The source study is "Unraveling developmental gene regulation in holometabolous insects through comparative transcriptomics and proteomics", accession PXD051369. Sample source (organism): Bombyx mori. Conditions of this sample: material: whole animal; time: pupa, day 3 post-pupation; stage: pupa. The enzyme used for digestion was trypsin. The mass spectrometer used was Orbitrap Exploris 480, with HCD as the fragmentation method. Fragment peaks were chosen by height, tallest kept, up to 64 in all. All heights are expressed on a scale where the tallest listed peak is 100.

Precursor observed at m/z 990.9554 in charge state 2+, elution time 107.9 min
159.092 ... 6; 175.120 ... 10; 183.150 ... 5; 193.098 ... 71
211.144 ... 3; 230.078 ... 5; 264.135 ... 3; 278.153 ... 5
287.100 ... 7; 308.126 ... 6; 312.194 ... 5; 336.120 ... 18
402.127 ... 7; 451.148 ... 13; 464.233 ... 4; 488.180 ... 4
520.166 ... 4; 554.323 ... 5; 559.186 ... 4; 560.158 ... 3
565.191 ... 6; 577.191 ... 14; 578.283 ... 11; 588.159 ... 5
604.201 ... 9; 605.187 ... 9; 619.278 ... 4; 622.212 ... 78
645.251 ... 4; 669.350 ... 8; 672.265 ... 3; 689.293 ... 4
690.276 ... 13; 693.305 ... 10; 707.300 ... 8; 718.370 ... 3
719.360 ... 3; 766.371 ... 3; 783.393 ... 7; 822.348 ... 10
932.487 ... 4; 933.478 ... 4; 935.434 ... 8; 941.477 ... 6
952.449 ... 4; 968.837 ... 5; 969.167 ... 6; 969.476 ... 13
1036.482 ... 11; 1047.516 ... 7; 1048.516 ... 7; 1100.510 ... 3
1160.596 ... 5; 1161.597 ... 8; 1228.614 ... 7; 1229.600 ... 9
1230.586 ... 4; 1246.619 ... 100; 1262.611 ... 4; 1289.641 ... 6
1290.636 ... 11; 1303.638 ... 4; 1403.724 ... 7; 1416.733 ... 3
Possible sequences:
  (+57.02)-YDDNGIPLTLEDNWMK (likely)
Labelled peaks:
m/z 159.092: W immonium
m/z 183.150: int. IP-CO
m/z 193.098: a1
m/z 211.144: int. IP
m/z 230.078: int. DN
m/z 278.153: y2
m/z 287.100: int. DNG
m/z 308.126: a2
m/z 312.194: int. PLT
m/z 336.120: b2
m/z 402.127: int. DDNG
m/z 451.148: b3
m/z 464.233: y3
m/z 554.323: int. PLTLE
m/z 565.191: b4
m/z 578.283: y4
m/z 604.201: b5-H2O
m/z 605.187: b5-NH3
m/z 622.212: b5
m/z 669.350: int. PLTLED
m/z 693.305: y5
m/z 822.348: y6
m/z 935.434: y7
m/z 1036.482: y8
m/z 1228.614: y10-H2O
m/z 1229.600: y10-NH3
m/z 1246.619: y10
m/z 1416.733: y12